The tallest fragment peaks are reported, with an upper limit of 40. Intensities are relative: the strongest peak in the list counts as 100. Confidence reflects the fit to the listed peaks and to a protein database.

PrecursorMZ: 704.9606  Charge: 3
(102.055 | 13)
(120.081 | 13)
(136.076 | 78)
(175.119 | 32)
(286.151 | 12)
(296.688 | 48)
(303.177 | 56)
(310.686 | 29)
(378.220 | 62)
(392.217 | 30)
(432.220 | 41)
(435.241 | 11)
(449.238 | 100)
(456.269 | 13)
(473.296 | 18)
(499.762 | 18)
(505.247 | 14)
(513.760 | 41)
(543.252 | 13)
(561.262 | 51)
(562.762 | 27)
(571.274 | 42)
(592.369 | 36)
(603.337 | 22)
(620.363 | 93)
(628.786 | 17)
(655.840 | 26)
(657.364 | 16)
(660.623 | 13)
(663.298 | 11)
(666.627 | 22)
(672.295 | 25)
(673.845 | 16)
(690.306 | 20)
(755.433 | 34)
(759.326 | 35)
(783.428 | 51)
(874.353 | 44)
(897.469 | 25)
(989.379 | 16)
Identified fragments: y1 (175.119), y2 (303.177), y3 (432.220), y4 (561.262), y5 (690.306), b3 (473.296), b4 (620.363), b4²⁺ (310.686), b5 (783.428), b5²⁺ (392.217), b6 (897.469), b6²⁺ (449.238), b7²⁺ (513.760), b8²⁺ (571.274), b9²⁺ (628.786), y2-NH3 (286.151), y4-H2O (543.252), y6-H3PO4 (759.326), y7-H3PO4 (874.353), y8-H3PO4 (989.379), b3-NH3 (456.269), b4-NH3 (603.337), b7-NH3²⁺ (505.247), b8-NH3²⁺ (562.762), b10-H3PO4²⁺ (663.298), a4 (592.369), a5 (755.433), parent-H3PO4³⁺ (672.295), imm E (102.055), imm F (120.081), imm Y (136.076)
Best match: [iTRAQ4plex]-RTAFYNEDDS[Phospho]EEEQR
How sure: confident
Modified residues: an iTRAQ 4-plex tag on the N-terminus and phosphorylation on S10; Chemical formula: C81[13C]3H126N24[15N]O37P; Theoretical neutral mass: 2111.8555 Da; Protein match: PH-interacting protein (PHIP, Q8WWQ0); Organism: Homo sapiens; Neutral mass: 2111.860 Da; Order not shown by the fragments: R1-A3

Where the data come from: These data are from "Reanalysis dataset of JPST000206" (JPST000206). Organism of origin: Homo sapiens. Sample details: strain: HCT116; material: cells; extract: IMAC phosphopeptide enrichment; itraq mix: metastatic clone (116, 117) and non-metastatic parent clone (114, 115). enzyme=trypsin. The mass spectrometer used for acquisition was LTQ Orbitrap Velos.